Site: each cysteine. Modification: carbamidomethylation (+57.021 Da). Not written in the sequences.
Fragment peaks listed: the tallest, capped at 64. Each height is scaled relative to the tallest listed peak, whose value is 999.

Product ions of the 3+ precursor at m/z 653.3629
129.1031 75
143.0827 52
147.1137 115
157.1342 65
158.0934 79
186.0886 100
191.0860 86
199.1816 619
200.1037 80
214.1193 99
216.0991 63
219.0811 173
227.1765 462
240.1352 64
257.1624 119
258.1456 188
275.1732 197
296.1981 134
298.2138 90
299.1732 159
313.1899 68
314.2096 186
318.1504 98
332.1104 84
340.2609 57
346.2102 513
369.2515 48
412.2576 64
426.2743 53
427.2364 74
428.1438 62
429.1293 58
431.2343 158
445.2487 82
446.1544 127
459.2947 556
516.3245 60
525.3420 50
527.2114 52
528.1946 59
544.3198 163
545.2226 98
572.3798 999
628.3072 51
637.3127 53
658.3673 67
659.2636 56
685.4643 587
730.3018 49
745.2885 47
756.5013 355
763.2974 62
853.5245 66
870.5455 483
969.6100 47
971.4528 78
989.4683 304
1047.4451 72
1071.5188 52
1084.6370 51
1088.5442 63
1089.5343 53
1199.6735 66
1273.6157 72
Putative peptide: ILSMVNTDDVNAIILAQK (confident)
Elemental formula: C85H148N22O28S | Calculated mass: 1957.0554 Da | Neutral mass: 1957.067 Da | Residues the ladder does not order: none
Fragment annotation: 129.10 is y1-H2O, 147.11 is y1, 158.09 is NA-CO internal, 186.09 is NA internal, 191.09 is SM-CO internal, 199.18 is a2, 200.10 is AQ internal, 214.12 is VN internal, 216.10 is NT internal, 219.08 is SM internal, 227.18 is b2, 257.16 is y2-H2O, 258.15 is y2-NH3, 275.17 is y2, 296.20 is b3-H2O, 298.21 is AII internal, 299.17 is NAI internal, 313.19 is LAQ internal, 314.21 is b3, 318.15 is SMV internal, 332.11 is TDD internal, 340.26 is IIL internal, 346.21 is y3, 412.26 is NAII internal, 426.27 is ILAQ internal, 427.24 is b4-H2O, 431.23 is LSMV internal, 445.25 is b4, 446.15 is NTDD internal, 459.29 is y4, 516.32 is a5, 544.32 is b5, 572.38 is y5, 658.37 is b6, 685.46 is y6, 756.50 is y7, 853.52 is y8-NH3, 870.55 is y8, 969.61 is y9, 971.45 is b9-H2O, 989.47 is b9, 1084.64 is y10, 1088.54 is b10, 1199.67 is y11, 1273.62 is b12

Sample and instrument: The analysed material came from Homo sapiens. Proteolysis was carried out with trypsin. For these spectra the fragmentation method was HCD.